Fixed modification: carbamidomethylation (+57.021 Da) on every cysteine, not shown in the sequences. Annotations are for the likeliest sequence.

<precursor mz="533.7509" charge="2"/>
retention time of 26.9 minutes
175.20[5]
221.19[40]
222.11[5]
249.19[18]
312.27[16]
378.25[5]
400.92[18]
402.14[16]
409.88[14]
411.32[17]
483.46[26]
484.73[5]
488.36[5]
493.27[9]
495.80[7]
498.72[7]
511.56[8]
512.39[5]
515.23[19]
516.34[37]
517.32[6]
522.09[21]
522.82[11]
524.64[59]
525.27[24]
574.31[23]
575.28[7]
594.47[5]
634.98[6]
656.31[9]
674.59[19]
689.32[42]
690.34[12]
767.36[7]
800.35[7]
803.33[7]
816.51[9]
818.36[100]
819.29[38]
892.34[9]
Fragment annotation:
* 175.20 = y1 +R
* 312.27 = y2 +H
* 411.32 = y3 +V
* 574.31 = y4 +Y
* 689.32 = y5 +D
* 818.36 = y6 +E
* 409.88 = y6++
* 483.46 = y7++ +F
* 249.19 = b2 +TF
* 378.25 = b3 +E
* 493.27 = b4 +D
* 656.31 = b5 +Y
* 892.34 = b7 +VH
* 800.35 = y6-H2O
* 400.92 = y6-H2O++
* 221.19 = a2
* 524.64 = precursor-H2O++
* 575.28 = y4 M+1
* 690.34 = y5 M+1
* 819.29 = y6 M+1
Top candidate: TFEDYVHR (99%)
Modified residues: none; Calculated mass: 1065.4880 Da; Precursor mass error: -0.7 ppm; Explained intensity: 67%; Bonds covered: 7 of 7; Protein match: RNA helicase (CHLRE_03g158750v5, A0A2K3DW82); Order not fixed by the main ion series: none

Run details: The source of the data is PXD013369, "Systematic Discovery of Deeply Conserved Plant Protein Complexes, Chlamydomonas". The sample was prepared from Chlamydomonas reinhardtii. Recorded for this sample: run type: fraction series; material: whole cells; fraction: 50. Cleavage enzyme: trypsin. Spectra were acquired by CID fragmentation. Fragment masses are of low resolution, good to about 0.5 m/z.